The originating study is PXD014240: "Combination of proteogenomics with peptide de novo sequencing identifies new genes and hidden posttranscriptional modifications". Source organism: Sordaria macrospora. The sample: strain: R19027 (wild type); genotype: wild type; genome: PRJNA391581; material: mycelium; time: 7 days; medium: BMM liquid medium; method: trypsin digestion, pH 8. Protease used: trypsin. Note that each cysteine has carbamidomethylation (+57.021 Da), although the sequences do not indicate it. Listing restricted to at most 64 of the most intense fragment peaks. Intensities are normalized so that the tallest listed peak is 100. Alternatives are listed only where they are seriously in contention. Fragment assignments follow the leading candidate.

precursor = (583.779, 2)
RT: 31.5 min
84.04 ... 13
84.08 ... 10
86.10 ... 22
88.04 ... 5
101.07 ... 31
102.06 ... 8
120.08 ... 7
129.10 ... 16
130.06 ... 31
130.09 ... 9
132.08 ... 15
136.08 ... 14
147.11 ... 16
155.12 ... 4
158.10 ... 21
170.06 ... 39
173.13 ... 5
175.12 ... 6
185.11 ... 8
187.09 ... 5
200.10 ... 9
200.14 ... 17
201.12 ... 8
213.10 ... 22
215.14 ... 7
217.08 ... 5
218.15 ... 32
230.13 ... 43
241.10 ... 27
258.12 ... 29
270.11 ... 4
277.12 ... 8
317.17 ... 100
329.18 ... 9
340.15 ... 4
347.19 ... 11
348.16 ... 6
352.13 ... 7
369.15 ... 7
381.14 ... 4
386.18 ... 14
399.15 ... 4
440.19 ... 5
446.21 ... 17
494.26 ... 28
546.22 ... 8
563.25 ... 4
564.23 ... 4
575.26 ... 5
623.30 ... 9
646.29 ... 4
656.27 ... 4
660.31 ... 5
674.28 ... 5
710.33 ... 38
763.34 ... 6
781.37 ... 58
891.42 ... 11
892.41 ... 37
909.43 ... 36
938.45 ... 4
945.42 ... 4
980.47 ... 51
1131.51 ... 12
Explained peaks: 781.37 y7 | 980.47 y9 | 230.13 a2 | 710.33 y6 | 892.41 y8-NH3 | 909.43 y8 | 218.15 y2 | 101.07 imm(Q) | 258.12 b2 | 494.26 y4 | 446.21 y8-H2O 2+ | 200.14 y2-H2O | 129.10 y1-H2O | 147.11 y1 | 386.18 b3 | 84.04 imm(E-H2O) | 891.42 y8-H2O | 347.19 y3 | 84.08 imm(K-NH3) | 200.10 int AQ | 623.30 y5 | 329.18 y3-H2O | 130.09 y1-NH3 | 277.12 int EF | 102.06 imm(E) | 201.12 y2-NH3 | 120.08 imm(F) | 369.15 b3-NH3 | 348.16 int FEA | 575.26 parent-NH3 2+ | 217.08 int SE | 440.19 b4-NH3 | 656.27 b6-NH3
Rank 1: WAQASEFEAK - 0.99
Modified residues: none; Chemical formula: C53H75N13O17; Matched intensity: 60%; Bonds covered: 9 of 9; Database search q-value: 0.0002; Protein match: Fruit body lectin homologue (tap1, Q50IV4); Neutral mass: 1165.543 Da